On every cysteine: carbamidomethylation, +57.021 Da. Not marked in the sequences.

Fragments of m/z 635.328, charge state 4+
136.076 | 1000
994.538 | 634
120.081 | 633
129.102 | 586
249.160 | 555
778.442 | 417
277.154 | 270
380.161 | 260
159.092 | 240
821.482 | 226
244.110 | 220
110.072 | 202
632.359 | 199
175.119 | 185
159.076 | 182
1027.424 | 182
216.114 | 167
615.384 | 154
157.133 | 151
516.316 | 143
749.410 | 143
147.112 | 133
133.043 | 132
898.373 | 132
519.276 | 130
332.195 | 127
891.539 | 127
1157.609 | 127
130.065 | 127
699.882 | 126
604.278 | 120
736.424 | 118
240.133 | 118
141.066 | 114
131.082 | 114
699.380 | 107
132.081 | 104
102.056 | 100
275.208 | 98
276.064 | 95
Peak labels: imm(E) = 102.056 | y1-H2O = 129.102 | a2 = 131.082 | imm(C(cam)) = 133.043 | imm(Y) = 136.076 | b2-H2O = 141.066 | y1 = 147.112 | b2 = 159.076 | imm(W) = 159.092 | y2 = 275.208 | y4 = 519.276 | y5 = 632.359 | y12++ = 736.424 | y14++ = 821.482
Peptide candidates:
* ASCDAQTYGIGLKELWIIDEKK | 90%
Intensity explained: 37%
Cleavages seen: 7 of 21
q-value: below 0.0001
Protein match: Electron transfer flavoprotein-ubiquinone oxidoreductase, mitochondrial (Etfdh, Q921G7)
Residues: 263-284
Taxon: Mus musculus
Precursor neutral mass: 2537.283 Da
Order not fixed by the main ion series: A1-S2, C3-Y8, G9-I10, G11-I17, D19-E20

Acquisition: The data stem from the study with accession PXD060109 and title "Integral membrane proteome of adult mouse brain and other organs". This sample is of Mus musculus origin. The protease used was trypsin.